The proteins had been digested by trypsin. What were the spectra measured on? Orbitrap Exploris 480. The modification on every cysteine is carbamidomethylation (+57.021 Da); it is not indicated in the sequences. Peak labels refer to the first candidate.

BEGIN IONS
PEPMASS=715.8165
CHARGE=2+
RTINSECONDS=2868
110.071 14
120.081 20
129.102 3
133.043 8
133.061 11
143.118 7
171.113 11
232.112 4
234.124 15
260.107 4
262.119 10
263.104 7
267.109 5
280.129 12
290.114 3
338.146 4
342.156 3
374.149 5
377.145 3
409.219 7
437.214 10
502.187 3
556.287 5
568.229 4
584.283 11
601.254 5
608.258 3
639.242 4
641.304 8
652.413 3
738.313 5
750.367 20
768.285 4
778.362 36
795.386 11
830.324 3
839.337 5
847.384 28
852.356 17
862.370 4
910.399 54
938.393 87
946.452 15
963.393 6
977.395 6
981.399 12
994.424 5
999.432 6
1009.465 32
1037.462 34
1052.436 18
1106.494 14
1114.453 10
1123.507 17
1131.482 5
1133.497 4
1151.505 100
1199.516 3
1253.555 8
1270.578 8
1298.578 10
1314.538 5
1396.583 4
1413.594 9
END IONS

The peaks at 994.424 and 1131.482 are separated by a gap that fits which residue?
That is a gap of 137.058, so it matches histidine (H) (residue mass 137.059).

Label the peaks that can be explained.
immonium H: 110.071
immonium F: 120.081
immonium C(cam): 133.043
y1: 133.061
a2: 143.118
b2: 171.113
int CV-CO: 232.112
int CV: 260.107
y2-H2O: 262.119
y2-NH3: 263.104
int EH: 267.109
y2: 280.129
int AEH: 338.146
int HFG: 342.156
int CVN: 374.149
y3-NH3: 377.145
a4: 409.219
b4: 437.214
int FGHC: 502.187
a5: 556.287
b5: 584.283
b6: 641.304
a7: 750.367
b7: 778.362
y7-NH3: 830.324
a8: 910.399
b8: 938.393
y8-NH3: 977.395
y8: 994.424
a9: 1009.465
b9: 1037.462
y9-NH3: 1114.453
a10: 1123.507
y9: 1131.482
b10-H2O: 1133.497
b10: 1151.505
a11: 1270.578
b11: 1298.578
y11-NH3: 1314.538

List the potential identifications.
VAEHFGHCVNFN, probability 99%

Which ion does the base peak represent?
The signal at m/z 1151.505 is annotated b10: the first 10 residues (VAEHFGHCVN), charge 1+.

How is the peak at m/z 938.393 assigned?
The signal at m/z 938.393 is annotated b8: the first 8 residues (VAEHFGHC), charge 1+.